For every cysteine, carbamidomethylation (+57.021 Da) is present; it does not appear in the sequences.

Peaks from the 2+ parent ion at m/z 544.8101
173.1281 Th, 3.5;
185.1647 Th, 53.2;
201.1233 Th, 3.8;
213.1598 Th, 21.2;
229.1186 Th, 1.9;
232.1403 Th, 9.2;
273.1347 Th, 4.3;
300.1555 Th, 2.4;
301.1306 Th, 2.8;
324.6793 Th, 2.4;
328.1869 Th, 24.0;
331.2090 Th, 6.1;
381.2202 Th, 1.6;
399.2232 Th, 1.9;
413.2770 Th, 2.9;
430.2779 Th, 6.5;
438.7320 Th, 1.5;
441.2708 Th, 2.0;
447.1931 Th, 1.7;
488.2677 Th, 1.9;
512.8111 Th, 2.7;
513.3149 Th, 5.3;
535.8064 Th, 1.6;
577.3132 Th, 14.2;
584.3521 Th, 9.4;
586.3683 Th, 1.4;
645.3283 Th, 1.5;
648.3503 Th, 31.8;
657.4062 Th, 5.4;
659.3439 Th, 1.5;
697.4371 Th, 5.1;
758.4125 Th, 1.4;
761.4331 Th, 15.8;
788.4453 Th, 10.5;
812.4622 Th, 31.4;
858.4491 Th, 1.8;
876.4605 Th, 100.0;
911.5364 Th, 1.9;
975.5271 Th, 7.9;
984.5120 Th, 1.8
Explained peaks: 185.1647 -> a2, 201.1233 -> internal DL-CO, 213.1598 -> b2, 229.1186 -> internal DL, 232.1403 -> y2, 300.1555 -> internal DLA, 324.6793 -> y6^2, 328.1869 -> b3, 331.2090 -> y3, 381.2202 -> y7^2, 399.2232 -> internal VDLA, 413.2770 -> a4, 430.2779 -> y4, 438.7320 -> y8^2, 441.2708 -> b4, 447.1931 -> internal DLAM[Oxidation], 488.2677 -> y9^2, 512.8111 -> precursor-CH4SO^2, 513.3149 -> y5-CH4SO, 535.8064 -> precursor-H2O^2, 577.3132 -> y5, 584.3521 -> y6-CH4SO, 648.3503 -> y6, 659.3439 -> b6, 697.4371 -> y7-CH4SO, 758.4125 -> b7, 761.4331 -> y7, 812.4622 -> y8-CH4SO, 858.4491 -> y8-H2O, 876.4605 -> y8, 911.5364 -> y9-CH4SO, 975.5271 -> y9
Candidates:
1) LVDLAM[Oxidation]VVGR - almost certain
Modifications: oxidation on M6 | Chemical formula: C47H85N13O14S | Calculated mass: 1087.6060 Da | Mass error: -0.3 ppm | Cleavages seen: 8 of 9 | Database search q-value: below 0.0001 | Protein match: Glyceraldehyde-3-phosphate dehydrogenase 2 (gap2, A0A0D8FX59) | Position in protein: 329-338 | Species: Ferrimicrobium acidiphilum | Observed mass: 1087.606 Da | Residues the ladder does not order: G9-R10

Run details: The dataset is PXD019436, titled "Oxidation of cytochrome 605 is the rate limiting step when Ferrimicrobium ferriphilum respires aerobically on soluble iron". Origin (species): Ferrimicrobium acidiphilum DSM 19497. Digest: trypsin. Acquisition: HCD on Orbitrap Fusion.